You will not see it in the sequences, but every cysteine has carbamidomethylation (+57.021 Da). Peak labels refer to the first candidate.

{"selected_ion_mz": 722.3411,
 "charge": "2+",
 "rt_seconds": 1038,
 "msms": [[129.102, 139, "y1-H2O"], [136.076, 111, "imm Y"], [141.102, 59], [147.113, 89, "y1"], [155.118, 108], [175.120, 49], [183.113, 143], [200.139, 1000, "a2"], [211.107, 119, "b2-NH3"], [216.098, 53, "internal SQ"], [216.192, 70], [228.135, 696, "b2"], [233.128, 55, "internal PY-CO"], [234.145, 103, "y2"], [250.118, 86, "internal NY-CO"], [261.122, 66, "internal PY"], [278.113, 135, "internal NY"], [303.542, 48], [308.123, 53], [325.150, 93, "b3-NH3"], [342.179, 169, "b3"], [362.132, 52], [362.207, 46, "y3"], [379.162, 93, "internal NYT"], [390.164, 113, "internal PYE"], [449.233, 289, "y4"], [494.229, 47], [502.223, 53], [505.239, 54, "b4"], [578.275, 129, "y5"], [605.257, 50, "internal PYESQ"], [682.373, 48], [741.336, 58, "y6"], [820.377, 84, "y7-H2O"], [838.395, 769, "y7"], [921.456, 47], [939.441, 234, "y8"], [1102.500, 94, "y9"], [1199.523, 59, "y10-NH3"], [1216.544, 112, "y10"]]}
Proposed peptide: NLNYTPYESQSK
Certainty: 0.99
Mods: none; Elemental formula: C63H94N16O23; Theoretical neutral mass: 1442.6678 Da; Error: -0.1 ppm; Intensity explained: 87%; Bond coverage: 10 of 11; Source protein: Uncharacterized protein (H312_03088, A0A059EX84); Observed mass: 1442.668 Da; Order taken from the database: N1-L2

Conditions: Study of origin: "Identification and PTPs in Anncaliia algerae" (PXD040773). This one is from Anncaliia algerae. The study sought new polar tube proteins of the microsporidian Anncaliia algerae. Polar tubes were purified from germinated spores, and their proteins were extracted in three ways (total extract, SDS extract, and sequential SDS then DTT extract) and identified by LC-MS/MS. Conditions of this sample: material: purified polar tubes from germinated spores; extract: 2.5% SDS extract. Digestion of the proteins employed trypsin. Instrument: Q Exactive HF, HCD.